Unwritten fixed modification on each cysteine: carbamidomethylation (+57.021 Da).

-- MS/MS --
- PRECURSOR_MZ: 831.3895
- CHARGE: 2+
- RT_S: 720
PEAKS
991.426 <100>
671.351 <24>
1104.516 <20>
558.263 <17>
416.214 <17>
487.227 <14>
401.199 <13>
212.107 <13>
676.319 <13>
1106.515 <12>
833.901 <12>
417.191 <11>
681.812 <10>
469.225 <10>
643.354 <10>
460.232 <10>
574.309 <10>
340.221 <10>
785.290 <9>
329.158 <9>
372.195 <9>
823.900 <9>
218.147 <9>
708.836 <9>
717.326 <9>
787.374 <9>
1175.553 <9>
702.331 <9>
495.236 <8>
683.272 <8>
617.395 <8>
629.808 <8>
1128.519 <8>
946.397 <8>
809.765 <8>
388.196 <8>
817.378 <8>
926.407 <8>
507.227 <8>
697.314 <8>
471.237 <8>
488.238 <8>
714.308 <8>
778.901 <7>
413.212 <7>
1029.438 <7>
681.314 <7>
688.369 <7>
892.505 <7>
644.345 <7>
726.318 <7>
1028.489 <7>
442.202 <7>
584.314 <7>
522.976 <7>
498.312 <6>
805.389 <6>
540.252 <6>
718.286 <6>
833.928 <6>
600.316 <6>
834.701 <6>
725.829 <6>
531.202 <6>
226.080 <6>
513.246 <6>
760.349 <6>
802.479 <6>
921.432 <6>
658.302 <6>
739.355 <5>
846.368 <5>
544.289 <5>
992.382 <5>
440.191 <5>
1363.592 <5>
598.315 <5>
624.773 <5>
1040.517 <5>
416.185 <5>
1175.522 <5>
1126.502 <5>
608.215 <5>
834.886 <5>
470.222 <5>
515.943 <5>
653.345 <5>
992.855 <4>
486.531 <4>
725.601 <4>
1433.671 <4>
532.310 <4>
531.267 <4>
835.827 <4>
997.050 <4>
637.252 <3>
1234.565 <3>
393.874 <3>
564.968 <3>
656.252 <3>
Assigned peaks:
218.15 → y(2)
574.31 → y(5)
991.43 → y(8)
1104.52 → y(9)
1175.55 → y(10)
681.31 → y(11)^2
487.23 → b(5)
558.26 → b(6)
671.35 → b(7)
717.33 → y(6)-17
787.37 → y(14)-17^2
469.23 → b(5)-18
540.25 → b(6)-18
653.35 → b(7)-18
643.35 → a(7)
329.16 → AAW internal
531.20 → LCPC internal
681.81 → y(11)^2 iso1
Proposed peptide: ASAAWALCPCIENAK
Assignment confidence: 90%
Modified residues: only the fixed ones
Theoretical neutral mass: 1660.7701 Da
Error: -3.4 ppm
Protein match: Outer dynein arm-docking complex subunit 2 (Odad2, B2RY50)
Organism: Mus musculus
Order not fixed by the main ion series: A1-A4, C8-C10, I11-N13, A14-K15

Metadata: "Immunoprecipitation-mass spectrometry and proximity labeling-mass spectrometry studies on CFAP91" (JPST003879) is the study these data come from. The sample was prepared from Mus musculus. The study asks which proteins interact with or lie close to the radial spoke 3 protein CFAP91 in mouse testis and sperm. Testis lysates from wild-type mice and from Cfap91 knockout mice rescued with a CFAP91-BioID2-3xFLAG transgene were immunoprecipitated with anti-FLAG. Sperm from the same genotypes were biotin-labelled and streptavidin pull-downs were analysed by LC-MS/MS. Experimental condition: method: nanoLC-MS/MS, timsTOF Pro. The peptides result from digestion with trypsin.